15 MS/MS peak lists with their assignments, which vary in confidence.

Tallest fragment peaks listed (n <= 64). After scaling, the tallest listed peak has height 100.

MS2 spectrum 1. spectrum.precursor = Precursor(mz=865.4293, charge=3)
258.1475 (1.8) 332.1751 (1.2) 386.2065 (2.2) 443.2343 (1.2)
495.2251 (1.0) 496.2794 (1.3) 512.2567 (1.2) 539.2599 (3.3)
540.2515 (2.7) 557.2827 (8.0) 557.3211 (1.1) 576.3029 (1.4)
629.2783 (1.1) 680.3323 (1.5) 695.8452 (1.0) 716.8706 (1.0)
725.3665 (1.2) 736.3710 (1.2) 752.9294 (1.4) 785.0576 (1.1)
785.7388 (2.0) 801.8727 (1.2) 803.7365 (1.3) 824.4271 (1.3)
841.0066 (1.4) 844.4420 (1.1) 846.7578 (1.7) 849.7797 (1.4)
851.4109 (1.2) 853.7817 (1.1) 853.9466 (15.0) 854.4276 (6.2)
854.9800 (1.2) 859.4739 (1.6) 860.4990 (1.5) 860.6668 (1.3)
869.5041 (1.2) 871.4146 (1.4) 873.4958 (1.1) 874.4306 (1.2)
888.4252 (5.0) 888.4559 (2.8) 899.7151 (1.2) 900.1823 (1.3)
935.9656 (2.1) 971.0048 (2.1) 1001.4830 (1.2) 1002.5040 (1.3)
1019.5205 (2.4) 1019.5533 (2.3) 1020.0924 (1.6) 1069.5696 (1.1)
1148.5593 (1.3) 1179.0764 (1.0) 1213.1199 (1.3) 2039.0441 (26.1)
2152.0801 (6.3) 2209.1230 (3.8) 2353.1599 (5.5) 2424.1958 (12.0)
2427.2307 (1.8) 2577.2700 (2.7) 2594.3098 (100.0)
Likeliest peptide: GLAGSGNPAYPGGPFFNPLGFGKDEK
Est. probability: 90%
Protein match: Photosystem I chlorophyll a/b-binding protein 3-1, chloroplastic (LHCA3, Q9SY97); Location: 191-216
Peaks accounted for: y5+ at 576.3029 | y16++ at 853.9466 | y18++ at 971.0048 | y19++ at 1019.5205 | y20+ at 2152.0801 | y21+ at 2209.1230 | y22++ at 1148.5593 | y23+ at 2353.1599 | y23+++ at 785.0576 | y24+ at 2424.1958 | b5+ at 386.2065 | b6+ at 443.2343 | b7+ at 557.2827 | b9+ at 725.3665 | b10+ at 888.4252 | y2-H2O+ at 258.1475 | b7-H2O+ at 539.2599 | b7-NH3+ at 540.2515 | b10-NH3+ at 871.4146 | precursor+ at 2594.3098

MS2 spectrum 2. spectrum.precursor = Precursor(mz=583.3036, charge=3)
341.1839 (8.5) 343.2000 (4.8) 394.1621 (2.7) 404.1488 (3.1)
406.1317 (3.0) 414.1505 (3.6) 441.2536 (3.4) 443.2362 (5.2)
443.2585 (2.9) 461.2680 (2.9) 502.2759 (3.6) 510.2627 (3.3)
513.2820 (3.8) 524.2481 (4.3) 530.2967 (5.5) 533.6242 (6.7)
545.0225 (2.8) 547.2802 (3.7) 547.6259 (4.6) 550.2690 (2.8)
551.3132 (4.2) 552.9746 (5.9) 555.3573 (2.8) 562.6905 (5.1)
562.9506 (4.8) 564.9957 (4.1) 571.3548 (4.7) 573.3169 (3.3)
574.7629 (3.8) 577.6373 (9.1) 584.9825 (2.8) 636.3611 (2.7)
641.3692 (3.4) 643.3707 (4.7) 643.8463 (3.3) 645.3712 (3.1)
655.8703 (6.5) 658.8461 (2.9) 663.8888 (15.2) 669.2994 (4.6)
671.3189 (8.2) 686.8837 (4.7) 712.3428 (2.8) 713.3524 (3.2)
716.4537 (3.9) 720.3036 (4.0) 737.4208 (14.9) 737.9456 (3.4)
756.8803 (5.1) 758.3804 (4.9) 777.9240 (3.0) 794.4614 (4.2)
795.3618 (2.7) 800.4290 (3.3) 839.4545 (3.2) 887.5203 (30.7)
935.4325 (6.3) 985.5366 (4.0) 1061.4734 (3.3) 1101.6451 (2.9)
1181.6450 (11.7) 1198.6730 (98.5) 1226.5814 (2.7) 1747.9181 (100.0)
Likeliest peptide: C[Carbamidomethyl]NFKPVDSVQIERR
Est. probability: 90%
Protein match: AT5g04600/T32M21_200 (T32M21_200, Q9LZ65); Location: 151-164
Peaks accounted for: y7+ at 887.5203 | y9++ at 551.3132 | y10+ at 1198.6730 | y11++ at 663.8888 | y12++ at 737.4208 | y10-NH3+ at 1181.6450 | b3-H2O+ at 404.1488 | a3+ at 394.1621 | precursor-NH3+++ at 577.6373 | precursor+ at 1747.9181

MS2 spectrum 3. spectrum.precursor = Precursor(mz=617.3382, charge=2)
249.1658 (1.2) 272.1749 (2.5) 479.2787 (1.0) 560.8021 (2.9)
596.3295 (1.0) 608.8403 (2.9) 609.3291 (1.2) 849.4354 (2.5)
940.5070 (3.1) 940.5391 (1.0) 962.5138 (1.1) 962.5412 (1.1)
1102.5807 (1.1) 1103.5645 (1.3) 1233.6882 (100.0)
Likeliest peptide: IYSNSQRIPR
Est. probability: 90%
Protein match: Small ribosomal subunit protein uS8c (rps8, P56801); Location: 89-98
Peaks accounted for: y2+ at 272.1749 | y9++ at 560.8021 | b7+ at 849.4354 | b8+ at 962.5138 | y8-NH3+ at 940.5070 | y9-H2O+ at 1102.5807 | y9-NH3+ at 1103.5645

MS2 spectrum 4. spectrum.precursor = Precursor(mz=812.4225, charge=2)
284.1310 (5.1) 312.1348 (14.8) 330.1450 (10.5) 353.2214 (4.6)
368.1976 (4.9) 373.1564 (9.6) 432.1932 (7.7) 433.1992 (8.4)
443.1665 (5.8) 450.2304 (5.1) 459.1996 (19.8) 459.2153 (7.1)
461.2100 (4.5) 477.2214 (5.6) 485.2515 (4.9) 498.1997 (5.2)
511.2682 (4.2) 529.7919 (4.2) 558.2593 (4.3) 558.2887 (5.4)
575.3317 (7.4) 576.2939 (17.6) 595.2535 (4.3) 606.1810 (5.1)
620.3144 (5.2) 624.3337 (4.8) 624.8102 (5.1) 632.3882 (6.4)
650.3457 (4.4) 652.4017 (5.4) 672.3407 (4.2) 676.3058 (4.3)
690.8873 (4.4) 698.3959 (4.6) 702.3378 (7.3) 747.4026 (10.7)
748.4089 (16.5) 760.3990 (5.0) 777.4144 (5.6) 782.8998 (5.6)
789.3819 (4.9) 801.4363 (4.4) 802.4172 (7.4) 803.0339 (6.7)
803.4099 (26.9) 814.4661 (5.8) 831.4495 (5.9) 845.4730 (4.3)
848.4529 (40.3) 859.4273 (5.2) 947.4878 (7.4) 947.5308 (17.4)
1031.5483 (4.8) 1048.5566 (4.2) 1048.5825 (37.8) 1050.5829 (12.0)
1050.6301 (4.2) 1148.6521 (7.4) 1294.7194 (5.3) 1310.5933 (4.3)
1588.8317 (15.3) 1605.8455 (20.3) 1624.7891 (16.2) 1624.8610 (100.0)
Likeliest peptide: NNTFVTVTDSKGNVK
Est. probability: 90%
Peaks accounted for: y6+ at 632.3882 | y7+ at 747.4026 | y8+ at 848.4529 | y9+ at 947.5308 | y10+ at 1048.5566 | y12+ at 1294.7194 | y13++ at 698.3959 | b3+ at 330.1450 | b4+ at 477.2214 | b5+ at 576.2939 | y10-NH3+ at 1031.5483 | b3-H2O+ at 312.1348 | b4-H2O+ at 459.1996 | b5-H2O+ at 558.2593 | b8-H2O+ at 859.4273 | precursor-H2O++ at 803.4099

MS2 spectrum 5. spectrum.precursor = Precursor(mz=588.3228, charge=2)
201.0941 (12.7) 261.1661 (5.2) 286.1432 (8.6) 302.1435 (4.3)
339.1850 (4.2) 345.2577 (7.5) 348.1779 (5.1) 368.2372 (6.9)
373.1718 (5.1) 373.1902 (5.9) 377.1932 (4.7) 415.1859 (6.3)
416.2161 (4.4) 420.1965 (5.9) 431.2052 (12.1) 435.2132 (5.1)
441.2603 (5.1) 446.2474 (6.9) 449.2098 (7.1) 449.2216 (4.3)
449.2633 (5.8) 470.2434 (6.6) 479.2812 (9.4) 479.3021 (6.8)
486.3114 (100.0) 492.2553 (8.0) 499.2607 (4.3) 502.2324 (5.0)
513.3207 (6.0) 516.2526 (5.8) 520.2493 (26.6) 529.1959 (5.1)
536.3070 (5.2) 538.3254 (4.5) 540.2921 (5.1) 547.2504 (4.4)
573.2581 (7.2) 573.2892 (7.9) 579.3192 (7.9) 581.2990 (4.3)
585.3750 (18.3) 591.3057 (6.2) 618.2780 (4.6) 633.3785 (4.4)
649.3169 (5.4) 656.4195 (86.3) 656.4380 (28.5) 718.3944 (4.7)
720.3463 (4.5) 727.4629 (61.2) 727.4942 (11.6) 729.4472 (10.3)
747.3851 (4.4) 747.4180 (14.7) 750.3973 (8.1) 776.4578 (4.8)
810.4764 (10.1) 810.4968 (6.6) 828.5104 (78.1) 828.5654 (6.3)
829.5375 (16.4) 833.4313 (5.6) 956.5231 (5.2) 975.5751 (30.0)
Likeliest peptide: AEFTAAVPLTR
Est. probability: 99%
Peaks accounted for: y4+ at 486.3114 | y5+ at 585.3750 | y6+ at 656.4195 | y7+ at 727.4629 | y8+ at 828.5104 | y9+ at 975.5751 | b4+ at 449.2098 | b5+ at 520.2493 | y8-H2O+ at 810.4968 | y9-H2O++ at 479.2812 | b5-H2O+ at 502.2324 | a5+ at 492.2553

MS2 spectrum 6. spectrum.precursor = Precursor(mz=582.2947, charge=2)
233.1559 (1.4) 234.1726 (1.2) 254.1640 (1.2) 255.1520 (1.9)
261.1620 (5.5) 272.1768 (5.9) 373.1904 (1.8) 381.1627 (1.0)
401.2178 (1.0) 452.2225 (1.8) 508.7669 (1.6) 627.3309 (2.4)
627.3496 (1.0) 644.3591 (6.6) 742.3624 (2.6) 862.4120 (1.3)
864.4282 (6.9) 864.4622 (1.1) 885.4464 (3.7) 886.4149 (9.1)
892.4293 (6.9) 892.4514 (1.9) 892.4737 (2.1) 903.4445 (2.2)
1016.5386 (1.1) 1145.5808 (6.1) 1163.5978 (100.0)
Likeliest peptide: FISGDSREPR
Est. probability: 99%
Peaks accounted for: y2+ at 272.1768 | y3+ at 401.2178 | y5+ at 644.3591 | y8+ at 903.4445 | y8++ at 452.2225 | y9+ at 1016.5386 | y9++ at 508.7669 | b2+ at 261.1620 | b8+ at 892.4293 | y2-H2O+ at 254.1640 | y2-NH3+ at 255.1520 | y5-NH3+ at 627.3309 | y6-NH3+ at 742.3624 | y8-H2O+ at 885.4464 | y8-NH3+ at 886.4149 | b7-H2O++ at 373.1904 | a8+ at 864.4282 | precursor+ at 1163.5978

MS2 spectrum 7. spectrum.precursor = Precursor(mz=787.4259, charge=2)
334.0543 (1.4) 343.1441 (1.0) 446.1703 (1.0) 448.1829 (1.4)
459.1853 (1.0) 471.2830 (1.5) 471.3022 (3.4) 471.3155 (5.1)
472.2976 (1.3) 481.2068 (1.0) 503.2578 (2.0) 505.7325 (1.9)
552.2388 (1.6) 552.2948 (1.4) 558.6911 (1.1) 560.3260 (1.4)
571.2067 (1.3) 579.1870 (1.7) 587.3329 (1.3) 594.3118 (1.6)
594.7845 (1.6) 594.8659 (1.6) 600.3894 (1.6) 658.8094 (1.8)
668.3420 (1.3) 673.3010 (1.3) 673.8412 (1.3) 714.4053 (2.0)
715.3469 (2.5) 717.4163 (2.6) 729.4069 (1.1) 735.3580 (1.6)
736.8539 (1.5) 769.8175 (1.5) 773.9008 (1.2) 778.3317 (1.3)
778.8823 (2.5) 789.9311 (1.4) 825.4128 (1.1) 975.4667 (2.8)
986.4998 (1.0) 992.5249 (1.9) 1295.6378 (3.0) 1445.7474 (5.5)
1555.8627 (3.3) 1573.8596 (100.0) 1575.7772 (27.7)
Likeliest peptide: RGQINSFGDKPGGLK
Est. probability: 60%
Other candidates: other (40%)
Peaks accounted for: y7+ at 714.4053 | b9+ at 975.4667 | b5-NH3+ at 552.2948

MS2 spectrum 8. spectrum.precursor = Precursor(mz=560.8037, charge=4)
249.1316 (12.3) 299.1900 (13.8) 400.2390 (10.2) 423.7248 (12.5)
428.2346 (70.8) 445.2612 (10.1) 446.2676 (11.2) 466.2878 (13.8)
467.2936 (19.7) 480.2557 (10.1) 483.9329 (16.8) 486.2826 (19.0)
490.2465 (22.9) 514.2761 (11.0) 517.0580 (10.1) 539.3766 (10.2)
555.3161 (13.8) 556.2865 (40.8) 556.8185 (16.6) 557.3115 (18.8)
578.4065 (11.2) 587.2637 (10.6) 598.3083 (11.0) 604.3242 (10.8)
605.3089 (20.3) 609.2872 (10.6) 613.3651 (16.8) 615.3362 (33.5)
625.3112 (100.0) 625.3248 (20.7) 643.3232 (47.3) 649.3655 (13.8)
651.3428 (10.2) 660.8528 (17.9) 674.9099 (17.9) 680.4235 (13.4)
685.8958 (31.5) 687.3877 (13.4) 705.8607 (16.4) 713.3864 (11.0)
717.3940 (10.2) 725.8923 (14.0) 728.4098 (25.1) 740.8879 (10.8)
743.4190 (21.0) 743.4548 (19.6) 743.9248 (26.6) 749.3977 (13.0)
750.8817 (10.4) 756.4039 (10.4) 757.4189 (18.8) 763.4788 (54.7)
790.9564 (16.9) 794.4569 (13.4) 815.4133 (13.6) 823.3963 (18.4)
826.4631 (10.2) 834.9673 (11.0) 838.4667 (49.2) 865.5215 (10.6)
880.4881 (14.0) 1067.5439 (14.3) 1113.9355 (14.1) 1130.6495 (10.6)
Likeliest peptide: RAAEQSLNQLQHTPQHLIR
Est. probability: 60%
Other candidates: other (40%)
Peaks accounted for: y11++ at 685.8958 | b5+ at 556.2865 | b6+ at 643.3232 | b7+ at 756.4039 | y5-NH3+ at 649.3655 | b6-H2O+ at 625.3112 | a7+ at 728.4098

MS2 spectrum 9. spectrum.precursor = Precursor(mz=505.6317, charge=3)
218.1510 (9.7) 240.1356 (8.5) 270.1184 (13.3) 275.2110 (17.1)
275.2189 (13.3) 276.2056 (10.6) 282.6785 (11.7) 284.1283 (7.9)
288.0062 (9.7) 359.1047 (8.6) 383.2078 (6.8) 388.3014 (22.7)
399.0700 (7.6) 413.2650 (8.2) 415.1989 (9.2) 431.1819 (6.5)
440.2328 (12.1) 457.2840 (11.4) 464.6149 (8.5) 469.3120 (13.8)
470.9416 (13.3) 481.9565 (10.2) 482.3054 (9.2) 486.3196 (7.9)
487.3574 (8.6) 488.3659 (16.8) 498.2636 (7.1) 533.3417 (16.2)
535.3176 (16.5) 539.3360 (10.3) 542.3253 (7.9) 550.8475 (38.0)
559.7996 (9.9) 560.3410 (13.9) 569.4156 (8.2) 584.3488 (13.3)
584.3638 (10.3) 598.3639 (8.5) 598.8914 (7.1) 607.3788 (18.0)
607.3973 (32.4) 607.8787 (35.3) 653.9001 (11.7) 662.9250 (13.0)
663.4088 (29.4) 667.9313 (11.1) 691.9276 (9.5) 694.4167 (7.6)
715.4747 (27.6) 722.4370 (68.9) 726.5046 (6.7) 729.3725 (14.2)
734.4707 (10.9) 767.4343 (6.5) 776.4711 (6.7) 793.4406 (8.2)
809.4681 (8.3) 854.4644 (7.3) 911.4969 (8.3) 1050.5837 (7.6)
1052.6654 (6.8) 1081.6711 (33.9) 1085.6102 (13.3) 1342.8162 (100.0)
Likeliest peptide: ATELEKQVEVLKK
Est. probability: 99%
Protein match: AT2G24420 protein (At2g24420, Q9ZQ26); Location: 117-129
Peaks accounted for: y2+ at 275.2110 | y3+ at 388.3014 | y4+ at 487.3574 | y6+ at 715.4747 | y8++ at 486.3196 | y9++ at 550.8475 | y10++ at 607.3788 | y11+ at 1342.8162 | y12++ at 722.4370 | y12+++ at 481.9565 | y7-H2O++ at 413.2650 | y9-NH3++ at 542.3253 | y10-H2O++ at 598.3639 | b3-H2O+ at 284.1283

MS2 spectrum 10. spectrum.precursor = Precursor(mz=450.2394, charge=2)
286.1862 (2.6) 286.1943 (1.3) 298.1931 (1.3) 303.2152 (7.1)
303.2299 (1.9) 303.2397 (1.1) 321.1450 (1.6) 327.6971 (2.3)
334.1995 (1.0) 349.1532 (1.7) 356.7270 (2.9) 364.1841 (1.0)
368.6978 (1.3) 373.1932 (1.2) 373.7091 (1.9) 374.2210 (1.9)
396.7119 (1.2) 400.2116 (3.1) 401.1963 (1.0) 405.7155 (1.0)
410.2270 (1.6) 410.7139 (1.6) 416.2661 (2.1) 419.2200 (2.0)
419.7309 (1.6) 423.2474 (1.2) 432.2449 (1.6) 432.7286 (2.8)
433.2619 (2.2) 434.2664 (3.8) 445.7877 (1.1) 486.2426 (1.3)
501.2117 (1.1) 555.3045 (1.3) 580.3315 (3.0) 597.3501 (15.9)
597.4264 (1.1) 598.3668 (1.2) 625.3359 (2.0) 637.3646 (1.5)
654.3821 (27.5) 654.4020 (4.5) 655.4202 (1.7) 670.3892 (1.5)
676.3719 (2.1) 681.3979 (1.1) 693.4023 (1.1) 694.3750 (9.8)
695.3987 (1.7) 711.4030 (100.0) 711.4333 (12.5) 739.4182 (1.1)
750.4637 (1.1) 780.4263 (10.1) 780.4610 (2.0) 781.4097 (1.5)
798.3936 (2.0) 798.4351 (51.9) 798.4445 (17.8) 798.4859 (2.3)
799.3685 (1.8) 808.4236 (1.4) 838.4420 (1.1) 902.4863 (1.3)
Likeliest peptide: TSGGFFKR
Est. probability: 99%
Peaks accounted for: y2+ at 303.2152 | y4+ at 597.3501 | y5+ at 654.3821 | y5++ at 327.6971 | y6+ at 711.4030 | y7+ at 798.4351 | y2-NH3+ at 286.1862 | y3-NH3+ at 433.2619 | y4-NH3+ at 580.3315 | y5-NH3+ at 637.3646 | y6-NH3+ at 694.3750 | y7-H2O+ at 780.4263 | y7-NH3+ at 781.4097 | internal-SGGF at 349.1532 | internal-FFK at 423.2474

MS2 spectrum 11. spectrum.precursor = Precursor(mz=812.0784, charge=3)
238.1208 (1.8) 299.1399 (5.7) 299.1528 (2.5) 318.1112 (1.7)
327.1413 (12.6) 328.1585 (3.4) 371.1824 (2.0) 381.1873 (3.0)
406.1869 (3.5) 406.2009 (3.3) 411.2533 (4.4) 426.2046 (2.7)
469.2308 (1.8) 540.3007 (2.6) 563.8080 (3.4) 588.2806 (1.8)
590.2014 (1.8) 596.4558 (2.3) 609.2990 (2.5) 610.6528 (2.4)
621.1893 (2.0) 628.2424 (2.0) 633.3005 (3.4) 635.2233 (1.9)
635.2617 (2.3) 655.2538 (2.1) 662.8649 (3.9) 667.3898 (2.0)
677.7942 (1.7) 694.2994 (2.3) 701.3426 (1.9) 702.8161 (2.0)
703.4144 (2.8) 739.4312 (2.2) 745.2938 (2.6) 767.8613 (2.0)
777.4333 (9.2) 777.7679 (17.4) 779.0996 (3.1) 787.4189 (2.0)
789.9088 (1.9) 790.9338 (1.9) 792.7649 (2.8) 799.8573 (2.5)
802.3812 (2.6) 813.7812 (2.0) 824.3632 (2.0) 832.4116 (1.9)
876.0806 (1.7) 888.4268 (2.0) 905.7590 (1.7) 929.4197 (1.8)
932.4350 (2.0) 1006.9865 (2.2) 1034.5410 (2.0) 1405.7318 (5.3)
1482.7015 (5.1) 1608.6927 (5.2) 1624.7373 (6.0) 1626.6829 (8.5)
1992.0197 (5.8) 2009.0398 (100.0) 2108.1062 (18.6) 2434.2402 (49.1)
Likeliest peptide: YYVPLEESEKHKVEYEVHR
Est. probability: 60%
Other candidates: other (40%)
Peaks accounted for: y3+ at 411.2533 | y4+ at 540.3007 | y6+ at 832.4116 | y10++ at 662.8649 | y16+ at 2009.0398 | y17+ at 2108.1062 | b2+ at 327.1413 | b3+ at 426.2046 | y16-NH3+ at 1992.0197 | a2+ at 299.1399 | precursor+ at 2434.2402

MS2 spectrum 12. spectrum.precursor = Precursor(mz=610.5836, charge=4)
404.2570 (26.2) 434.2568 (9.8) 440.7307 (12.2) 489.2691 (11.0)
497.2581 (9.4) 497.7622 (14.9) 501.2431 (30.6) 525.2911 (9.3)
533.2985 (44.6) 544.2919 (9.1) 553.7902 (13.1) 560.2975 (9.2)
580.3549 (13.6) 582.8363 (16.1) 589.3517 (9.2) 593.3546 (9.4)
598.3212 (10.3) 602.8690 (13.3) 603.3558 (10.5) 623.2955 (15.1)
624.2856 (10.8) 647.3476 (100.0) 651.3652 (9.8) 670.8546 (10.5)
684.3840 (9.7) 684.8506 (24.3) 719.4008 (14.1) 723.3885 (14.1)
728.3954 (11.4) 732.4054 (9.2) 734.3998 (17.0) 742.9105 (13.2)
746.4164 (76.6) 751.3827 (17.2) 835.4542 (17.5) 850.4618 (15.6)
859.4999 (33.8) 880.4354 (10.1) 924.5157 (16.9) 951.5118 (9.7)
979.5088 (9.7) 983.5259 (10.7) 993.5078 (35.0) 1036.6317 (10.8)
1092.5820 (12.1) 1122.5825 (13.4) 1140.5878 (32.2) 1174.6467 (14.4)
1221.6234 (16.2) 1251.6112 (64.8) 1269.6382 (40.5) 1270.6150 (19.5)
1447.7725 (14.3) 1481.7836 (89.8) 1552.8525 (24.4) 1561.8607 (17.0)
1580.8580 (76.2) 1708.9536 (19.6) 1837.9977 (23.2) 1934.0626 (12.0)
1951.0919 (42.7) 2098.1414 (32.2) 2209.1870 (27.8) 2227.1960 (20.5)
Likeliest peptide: LVEFLEKPHATTDVLVNEKEK
Est. probability: 99%
Peaks accounted for: y3+ at 404.2570 | y4+ at 533.2985 | y5+ at 647.3476 | y6+ at 746.4164 | y10+ at 1174.6467 | y15+ at 1708.9536 | y16+ at 1837.9977 | y17+ at 1951.0919 | y18+ at 2098.1414 | y18++++ at 525.2911 | y19+ at 2227.1960 | b4+ at 489.2691 | b7+ at 859.4999 | b10++ at 582.8363 | b13+ at 1481.7836 | b14+ at 1580.8580 | y6-H2O+ at 728.3954 | y17-NH3+ at 1934.0626 | y19-H2O+ at 2209.1870 | b13-H2O++ at 732.4054 | a14+ at 1552.8525 | internal-KPHA at 434.2568

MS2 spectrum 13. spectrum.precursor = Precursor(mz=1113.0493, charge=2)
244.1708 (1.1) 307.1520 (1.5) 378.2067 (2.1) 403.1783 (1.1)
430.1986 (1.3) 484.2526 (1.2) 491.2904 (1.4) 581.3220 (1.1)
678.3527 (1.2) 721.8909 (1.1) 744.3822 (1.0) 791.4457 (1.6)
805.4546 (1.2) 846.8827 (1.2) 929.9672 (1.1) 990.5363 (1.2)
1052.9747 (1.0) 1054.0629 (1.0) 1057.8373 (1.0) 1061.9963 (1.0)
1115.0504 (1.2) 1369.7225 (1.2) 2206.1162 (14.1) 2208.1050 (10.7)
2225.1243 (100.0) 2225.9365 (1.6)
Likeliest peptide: DSNIVDVNSYAELKDAISSGK
Est. probability: 60%
Other candidates: other (40%)
Peaks accounted for: y5+ at 491.2904 | y8+ at 805.4546 | b4+ at 430.1986

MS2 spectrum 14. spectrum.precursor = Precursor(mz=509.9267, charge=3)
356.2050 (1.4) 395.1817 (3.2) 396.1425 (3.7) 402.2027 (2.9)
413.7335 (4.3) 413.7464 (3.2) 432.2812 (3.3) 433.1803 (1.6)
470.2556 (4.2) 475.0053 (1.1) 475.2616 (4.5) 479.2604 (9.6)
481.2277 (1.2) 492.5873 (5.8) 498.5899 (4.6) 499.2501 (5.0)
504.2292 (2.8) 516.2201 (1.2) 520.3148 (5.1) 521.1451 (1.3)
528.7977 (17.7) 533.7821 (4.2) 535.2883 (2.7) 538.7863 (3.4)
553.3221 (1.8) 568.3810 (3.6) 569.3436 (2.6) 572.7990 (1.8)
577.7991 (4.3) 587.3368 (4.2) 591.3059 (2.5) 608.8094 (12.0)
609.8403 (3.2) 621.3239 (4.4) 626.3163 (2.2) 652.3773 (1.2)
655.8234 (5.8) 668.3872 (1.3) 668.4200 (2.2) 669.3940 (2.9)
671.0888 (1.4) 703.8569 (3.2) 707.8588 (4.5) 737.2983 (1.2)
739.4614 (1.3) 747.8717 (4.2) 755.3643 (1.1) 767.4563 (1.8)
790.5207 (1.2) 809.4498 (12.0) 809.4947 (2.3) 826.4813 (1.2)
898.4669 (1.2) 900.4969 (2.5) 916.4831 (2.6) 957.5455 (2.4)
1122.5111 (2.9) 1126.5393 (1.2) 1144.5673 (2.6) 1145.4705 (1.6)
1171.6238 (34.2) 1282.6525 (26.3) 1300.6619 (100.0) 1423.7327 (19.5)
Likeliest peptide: NIEDVMSAVHTRR
Est. probability: 90%
Peaks accounted for: y5+ at 668.3872 | y7+ at 826.4813 | y7++ at 413.7335 | y8++ at 479.2604 | y9++ at 528.7977 | y10+ at 1171.6238 | y11+ at 1300.6619 | y7-NH3+ at 809.4498 | y8-H2O++ at 470.2556 | y10-NH3++ at 577.7991 | y11-H2O+ at 1282.6525 | internal-DVMS at 433.1803

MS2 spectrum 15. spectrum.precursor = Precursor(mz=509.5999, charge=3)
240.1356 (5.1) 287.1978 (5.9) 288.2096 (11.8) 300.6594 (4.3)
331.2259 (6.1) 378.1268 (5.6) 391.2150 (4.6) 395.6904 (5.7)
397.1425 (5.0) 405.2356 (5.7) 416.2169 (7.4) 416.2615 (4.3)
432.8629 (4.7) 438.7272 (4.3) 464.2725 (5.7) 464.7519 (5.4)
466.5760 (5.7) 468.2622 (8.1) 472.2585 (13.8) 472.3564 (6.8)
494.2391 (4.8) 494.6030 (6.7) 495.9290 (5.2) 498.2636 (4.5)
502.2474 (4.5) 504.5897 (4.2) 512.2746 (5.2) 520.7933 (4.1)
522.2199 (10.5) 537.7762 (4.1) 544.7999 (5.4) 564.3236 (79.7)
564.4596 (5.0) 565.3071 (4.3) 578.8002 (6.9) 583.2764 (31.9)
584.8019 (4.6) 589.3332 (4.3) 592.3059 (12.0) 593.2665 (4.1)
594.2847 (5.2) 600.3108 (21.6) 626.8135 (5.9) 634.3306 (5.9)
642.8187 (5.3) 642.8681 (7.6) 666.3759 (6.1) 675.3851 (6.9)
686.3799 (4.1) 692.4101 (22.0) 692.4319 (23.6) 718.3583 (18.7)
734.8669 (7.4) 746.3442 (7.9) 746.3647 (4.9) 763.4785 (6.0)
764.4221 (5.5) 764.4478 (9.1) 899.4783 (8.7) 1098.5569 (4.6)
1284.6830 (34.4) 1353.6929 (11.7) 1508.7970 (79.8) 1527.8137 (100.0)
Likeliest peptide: ELKDDYAKFELR
Est. probability: 90%
Peaks accounted for: y4+ at 564.3236 | y5+ at 692.4101 | y10+ at 1284.6830 | y5-NH3+ at 675.3851 | y8-H2O++ at 512.2746 | y10-NH3++ at 634.3306 | b5-H2O+ at 583.2764 | b6-H2O+ at 746.3442 | internal-KDDY at 522.2199

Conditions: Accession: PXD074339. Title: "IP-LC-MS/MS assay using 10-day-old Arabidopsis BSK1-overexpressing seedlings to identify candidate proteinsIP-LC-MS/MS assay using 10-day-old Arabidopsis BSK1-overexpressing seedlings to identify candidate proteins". Sample from Arabidopsis thaliana. Seedling proteins extracted in sucrose/Tris buffer, anti-GFP magnetic bead immunoprecipitation, DTT reduction, iodoacetamide alkylation, trypsin digestion; Easy-nLC 1200 coupled to timsTOF Pro LC-MS/MS. Conditions of this sample: material: seedlings; time: 10 days; extract: anti-GFP immunoprecipitation. Cleavage enzyme: trypsin. Which instrument and fragmentation? timsTOF Pro and CID.